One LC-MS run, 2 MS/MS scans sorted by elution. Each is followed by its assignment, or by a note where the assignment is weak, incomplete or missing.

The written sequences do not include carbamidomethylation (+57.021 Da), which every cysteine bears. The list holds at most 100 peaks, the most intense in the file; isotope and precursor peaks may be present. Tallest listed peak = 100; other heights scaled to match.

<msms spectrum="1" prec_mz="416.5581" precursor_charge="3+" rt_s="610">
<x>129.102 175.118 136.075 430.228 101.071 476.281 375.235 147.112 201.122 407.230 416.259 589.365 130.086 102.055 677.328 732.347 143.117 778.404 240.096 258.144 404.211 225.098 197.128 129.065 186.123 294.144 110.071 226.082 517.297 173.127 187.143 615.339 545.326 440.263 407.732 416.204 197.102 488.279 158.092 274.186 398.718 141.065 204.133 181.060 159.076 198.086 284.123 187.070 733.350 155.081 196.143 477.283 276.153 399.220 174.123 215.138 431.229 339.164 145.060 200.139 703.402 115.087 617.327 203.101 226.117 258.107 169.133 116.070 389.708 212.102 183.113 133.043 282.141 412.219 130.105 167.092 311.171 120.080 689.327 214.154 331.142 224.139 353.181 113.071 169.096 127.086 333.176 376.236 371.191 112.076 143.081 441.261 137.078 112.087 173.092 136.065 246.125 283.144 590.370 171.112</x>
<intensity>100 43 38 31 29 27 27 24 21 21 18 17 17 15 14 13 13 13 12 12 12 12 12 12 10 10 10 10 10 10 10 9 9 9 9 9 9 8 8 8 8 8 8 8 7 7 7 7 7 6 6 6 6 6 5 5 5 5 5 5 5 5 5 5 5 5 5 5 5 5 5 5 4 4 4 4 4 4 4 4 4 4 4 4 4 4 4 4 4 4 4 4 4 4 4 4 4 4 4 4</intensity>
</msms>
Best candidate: VEQLYGKPGEK - 95%
Modifications: none; Bonds covered: 6 of 10; Residues the ladder does not order: V1-L4, G6-K7
Fragment annotation: 147.112 y1 | 276.153 y2 | 333.176 y3 | 167.092 y3++ | 430.228 y4 | 615.339 y6 | 778.404 y7 | 389.708 y7++ | 129.102 y1-H2O | 130.086 y1-NH3 | 258.144 y2-H2O | 412.219 y4-H2O | 339.164 b3-H2O | 201.122 a2 | 284.123 int(PGE) | 353.181 int(EQL-H2O) | 371.191 int(EQL) | 101.071 Q immonium | 102.055 E immonium | 136.075 Y immonium | 130.105 y1-H2O 13C | 137.078 Y immonium 13C | 431.229 y4 13C

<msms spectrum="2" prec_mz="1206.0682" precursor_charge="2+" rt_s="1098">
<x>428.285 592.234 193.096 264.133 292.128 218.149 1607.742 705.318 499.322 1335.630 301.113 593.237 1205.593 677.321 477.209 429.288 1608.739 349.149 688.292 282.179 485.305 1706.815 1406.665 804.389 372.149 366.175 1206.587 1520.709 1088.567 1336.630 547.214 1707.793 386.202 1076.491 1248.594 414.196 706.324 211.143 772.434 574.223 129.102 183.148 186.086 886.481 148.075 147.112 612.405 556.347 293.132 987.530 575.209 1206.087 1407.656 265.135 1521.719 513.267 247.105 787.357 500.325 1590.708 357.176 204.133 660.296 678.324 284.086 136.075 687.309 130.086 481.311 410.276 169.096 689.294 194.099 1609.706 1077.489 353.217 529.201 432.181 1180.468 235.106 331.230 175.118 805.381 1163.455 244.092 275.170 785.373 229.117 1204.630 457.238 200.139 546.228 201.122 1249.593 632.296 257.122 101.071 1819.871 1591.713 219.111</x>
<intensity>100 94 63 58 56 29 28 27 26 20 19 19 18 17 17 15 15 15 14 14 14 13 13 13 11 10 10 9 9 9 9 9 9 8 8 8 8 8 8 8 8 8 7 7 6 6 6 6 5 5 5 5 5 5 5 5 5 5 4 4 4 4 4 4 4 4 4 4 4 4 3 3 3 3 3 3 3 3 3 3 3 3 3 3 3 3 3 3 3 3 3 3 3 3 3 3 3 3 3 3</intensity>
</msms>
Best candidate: unknown

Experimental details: Enzymatic digestion was performed using trypsin. The fragmentation method was HCD, and the measurements were made on Q Exactive HF.